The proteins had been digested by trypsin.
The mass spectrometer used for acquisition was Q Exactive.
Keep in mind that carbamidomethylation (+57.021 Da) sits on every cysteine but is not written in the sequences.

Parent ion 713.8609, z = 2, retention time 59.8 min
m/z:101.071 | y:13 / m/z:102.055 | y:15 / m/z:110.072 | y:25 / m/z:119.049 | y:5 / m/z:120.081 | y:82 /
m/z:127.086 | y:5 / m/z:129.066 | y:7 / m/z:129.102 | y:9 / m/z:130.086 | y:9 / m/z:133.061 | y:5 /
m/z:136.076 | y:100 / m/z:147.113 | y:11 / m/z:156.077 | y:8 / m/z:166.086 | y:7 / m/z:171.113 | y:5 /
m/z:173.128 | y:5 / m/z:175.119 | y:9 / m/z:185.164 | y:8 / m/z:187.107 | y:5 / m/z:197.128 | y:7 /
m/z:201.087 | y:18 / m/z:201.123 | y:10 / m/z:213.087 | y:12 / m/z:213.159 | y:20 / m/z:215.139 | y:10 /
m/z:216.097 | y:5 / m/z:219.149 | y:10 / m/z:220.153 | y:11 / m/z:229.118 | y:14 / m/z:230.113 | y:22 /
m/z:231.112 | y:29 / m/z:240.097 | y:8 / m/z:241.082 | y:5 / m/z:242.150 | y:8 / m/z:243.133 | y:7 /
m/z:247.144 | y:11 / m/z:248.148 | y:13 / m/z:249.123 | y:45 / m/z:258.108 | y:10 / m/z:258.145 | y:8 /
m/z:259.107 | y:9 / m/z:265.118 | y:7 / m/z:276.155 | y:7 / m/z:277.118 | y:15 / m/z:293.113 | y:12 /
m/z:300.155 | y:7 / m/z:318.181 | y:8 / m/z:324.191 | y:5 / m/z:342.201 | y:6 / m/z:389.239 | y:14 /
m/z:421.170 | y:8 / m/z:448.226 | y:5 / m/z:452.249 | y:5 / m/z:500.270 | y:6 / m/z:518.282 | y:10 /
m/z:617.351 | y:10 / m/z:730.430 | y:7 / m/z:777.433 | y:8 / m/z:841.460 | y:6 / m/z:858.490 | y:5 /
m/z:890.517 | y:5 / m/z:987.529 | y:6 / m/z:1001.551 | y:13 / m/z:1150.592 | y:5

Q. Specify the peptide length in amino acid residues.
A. Its length is 11 residues.

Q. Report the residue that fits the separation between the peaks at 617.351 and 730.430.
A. The observed gap, 113.079, agrees with the residue mass of leucine or isoleucine (L/I), 113.084.

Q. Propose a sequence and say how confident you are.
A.
1. EFYEQLVELEK - 99%

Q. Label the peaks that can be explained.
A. 101.071 immonium Q, 102.055 a1+, 120.081 immonium F, 129.102 y1-H2O+, 130.086 y1-NH3+, 136.076 immonium Y, 147.113 y1+, 185.164 int LV-CO, 201.123 int VE-CO, 213.159 int LV, 215.139 int EL-CO, 229.118 int VE, 230.113 int EQ-CO, 240.097 int EQ-H2O, 242.150 int QL, 243.133 int EL, 249.123 a2+, 258.108 int EQ, 258.145 y2-H2O+, 259.107 b2-H2O+, 265.118 int YE-CO, 276.155 y2+, 277.118 b2+, 293.113 int YE, 324.191 int LVE-H2O, 342.201 int LVE, 389.239 y3+, 421.170 int YEQ, 500.270 y4-H2O+, 518.282 y4+, 617.351 y5+, 730.430 y6+, 841.460 y7-NH3+, 858.490 y7+, 987.529 y8+, 1150.592 y9+

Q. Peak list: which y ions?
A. y1, y2, y3, y4, y5, y6, y7, y8 and y9.